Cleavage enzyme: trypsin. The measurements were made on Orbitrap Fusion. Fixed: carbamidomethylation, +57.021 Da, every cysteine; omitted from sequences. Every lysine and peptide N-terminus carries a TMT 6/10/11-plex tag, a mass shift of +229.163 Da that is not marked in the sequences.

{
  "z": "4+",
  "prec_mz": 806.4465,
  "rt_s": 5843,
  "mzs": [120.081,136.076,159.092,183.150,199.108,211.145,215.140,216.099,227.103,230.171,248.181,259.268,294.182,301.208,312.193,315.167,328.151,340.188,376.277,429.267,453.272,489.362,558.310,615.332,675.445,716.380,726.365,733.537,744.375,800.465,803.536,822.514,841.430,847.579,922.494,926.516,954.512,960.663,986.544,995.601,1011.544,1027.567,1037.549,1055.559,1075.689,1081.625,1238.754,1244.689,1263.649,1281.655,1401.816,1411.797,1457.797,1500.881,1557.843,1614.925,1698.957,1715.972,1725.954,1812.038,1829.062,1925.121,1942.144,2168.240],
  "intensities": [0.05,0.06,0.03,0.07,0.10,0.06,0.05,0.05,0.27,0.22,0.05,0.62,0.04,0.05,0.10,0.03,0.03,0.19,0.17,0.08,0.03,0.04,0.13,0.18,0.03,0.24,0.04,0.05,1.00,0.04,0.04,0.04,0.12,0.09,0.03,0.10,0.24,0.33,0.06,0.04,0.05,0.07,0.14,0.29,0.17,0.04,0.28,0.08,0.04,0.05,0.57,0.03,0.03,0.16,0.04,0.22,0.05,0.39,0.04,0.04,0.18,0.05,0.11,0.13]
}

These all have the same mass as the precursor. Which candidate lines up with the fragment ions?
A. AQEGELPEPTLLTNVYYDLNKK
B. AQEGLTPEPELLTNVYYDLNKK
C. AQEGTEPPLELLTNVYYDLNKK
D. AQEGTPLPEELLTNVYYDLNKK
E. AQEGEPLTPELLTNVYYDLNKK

Answer: E

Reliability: 0.90
What each peak is: Y immonium = 136.076; internal PL-28 = 183.150; internal TP = 199.108; internal PL = 211.145; internal LT = 215.140; internal TN = 216.099; internal EP = 227.103; intact tag = 230.171; internal PLT-18 = 294.182; b1 = 301.208; internal PLT = 312.193; internal TNV = 315.167; internal TPE = 328.151; internal EPL = 340.188; y1 = 376.277; b2 = 429.267; internal PELL = 453.272; b3 = 558.310; b4 = 615.332; a5 = 716.380; b5-18 = 726.365; y2 = 733.537; b5 = 744.375; b6 = 841.430; y3 = 847.579; a7 = 926.516; b7 = 954.512; y4 = 960.663; a8 = 1027.567; b8-18 = 1037.549; b8 = 1055.559; y5 = 1075.689; y6 = 1238.754; b10-18 = 1263.649; b10 = 1281.655; y7 = 1401.816; y8 = 1500.881; y9 = 1614.925; y10-17 = 1698.957; y10 = 1715.972; y11-17 = 1812.038; y11 = 1829.062; y12-17 = 1925.121; y12 = 1942.144; y14 = 2168.240